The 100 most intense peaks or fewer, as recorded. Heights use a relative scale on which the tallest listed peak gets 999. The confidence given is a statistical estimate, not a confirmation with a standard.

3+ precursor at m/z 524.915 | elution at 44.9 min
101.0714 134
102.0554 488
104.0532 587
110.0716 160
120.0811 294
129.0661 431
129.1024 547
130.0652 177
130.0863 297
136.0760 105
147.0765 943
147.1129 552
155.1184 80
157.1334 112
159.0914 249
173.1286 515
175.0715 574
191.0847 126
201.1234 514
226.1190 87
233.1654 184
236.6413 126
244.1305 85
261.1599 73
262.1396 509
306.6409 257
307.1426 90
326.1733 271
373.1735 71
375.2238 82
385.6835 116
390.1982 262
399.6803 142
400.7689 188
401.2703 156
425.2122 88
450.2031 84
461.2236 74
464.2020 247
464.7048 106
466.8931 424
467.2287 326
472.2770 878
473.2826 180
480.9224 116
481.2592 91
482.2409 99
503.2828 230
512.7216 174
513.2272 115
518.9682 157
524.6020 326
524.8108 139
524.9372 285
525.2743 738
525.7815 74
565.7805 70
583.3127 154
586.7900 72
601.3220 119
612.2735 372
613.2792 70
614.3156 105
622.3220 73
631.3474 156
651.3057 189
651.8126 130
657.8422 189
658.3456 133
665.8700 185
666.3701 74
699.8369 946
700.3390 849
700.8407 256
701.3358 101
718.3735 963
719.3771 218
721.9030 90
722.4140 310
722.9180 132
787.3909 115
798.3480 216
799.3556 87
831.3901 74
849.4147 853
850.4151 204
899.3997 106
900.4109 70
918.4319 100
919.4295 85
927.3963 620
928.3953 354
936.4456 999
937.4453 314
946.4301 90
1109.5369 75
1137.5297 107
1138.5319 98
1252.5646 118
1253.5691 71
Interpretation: SSPERNDWEPLDK, 99%
PTMs: none
Chemical formula: C67H101N19O25
Monoisotopic mass: 1571.7216 Da
Share of listed intensity explained: 40%
Cleavages seen: 8 of 12
Protein's organism: Mus musculus
Order taken from the database: R5-W8
Peak identities: 102.06: imm. E; 129.10: y1-H2O; 130.09: y1-NH3; 147.08: a2; 147.11: y1; 159.09: imm. W; 175.07: b2; 236.64: y4(2+); 244.13: a3; 262.14: y2; 326.17: int(PLD); 375.22: y3; 466.89: y11(3+); 467.23: y11(3+)+i; 472.28: y4; 473.28: y4+i; 583.31: y5-H2O; 586.79: y9(2+); 601.32: y5; 612.27: int(PERND); 613.28: int(PERND)+i; 651.31: y10(2+); 651.81: y10(2+)+i; 699.84: y11(2+); 700.34: y11(2+)+i; 700.84: y11(2+)+2i; 798.35: int(PERNDW); 799.36: int(PERNDW)+i

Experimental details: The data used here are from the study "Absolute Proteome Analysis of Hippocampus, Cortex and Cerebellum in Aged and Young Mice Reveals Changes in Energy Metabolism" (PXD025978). The sample was prepared from Mus musculus. Sample conditions: strain: C57BL/10J; extract: SDS lysate, MED FASP LysC and trypsin digest. Proteins were subjected to digestion with trypsin. Fragmentation: HCD; instrument: Q Exactive HF.